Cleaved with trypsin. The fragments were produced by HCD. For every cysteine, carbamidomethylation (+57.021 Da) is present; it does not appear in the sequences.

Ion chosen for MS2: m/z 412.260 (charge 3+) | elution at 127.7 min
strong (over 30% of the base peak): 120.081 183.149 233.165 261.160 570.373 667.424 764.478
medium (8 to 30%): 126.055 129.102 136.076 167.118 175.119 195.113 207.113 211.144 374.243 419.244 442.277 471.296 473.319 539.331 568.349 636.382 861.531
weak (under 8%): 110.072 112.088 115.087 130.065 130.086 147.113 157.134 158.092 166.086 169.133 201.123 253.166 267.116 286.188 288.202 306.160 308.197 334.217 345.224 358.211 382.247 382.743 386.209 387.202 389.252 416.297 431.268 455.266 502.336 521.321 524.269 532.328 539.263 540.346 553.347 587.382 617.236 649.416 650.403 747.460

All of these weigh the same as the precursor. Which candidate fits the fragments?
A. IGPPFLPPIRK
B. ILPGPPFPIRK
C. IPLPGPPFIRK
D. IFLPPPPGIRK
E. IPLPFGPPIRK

D fits best.

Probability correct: 99%
Ion assignments: 233.165 = a(2), 570.373 = y(5), 764.478 = y(7), 261.160 = b(2), 667.424 = y(6), 120.081 = imm F, 183.149 = int. LP-CO, 211.144 = int. LP, 195.113 = int. PP, 374.243 = b(3), 471.296 = b(4), 861.531 = y(8), 473.319 = y(4), 167.118 = int. PP-CO, 129.102 = y(1)-H2O, 568.349 = b(5), 431.268 = y(8)++, 382.743 = y(7)++, 553.347 = y(5)-NH3, 147.113 = y(1), 358.211 = int. FLP, 455.266 = int. FLPP, 334.217 = y(6)++, 308.197 = int. LPP, 650.403 = y(6)-NH3, 286.188 = y(2)-NH3, 521.321 = int. PPGIR, 130.086 = y(1)-NH3, 416.297 = y(3), 112.088 = imm R-NH3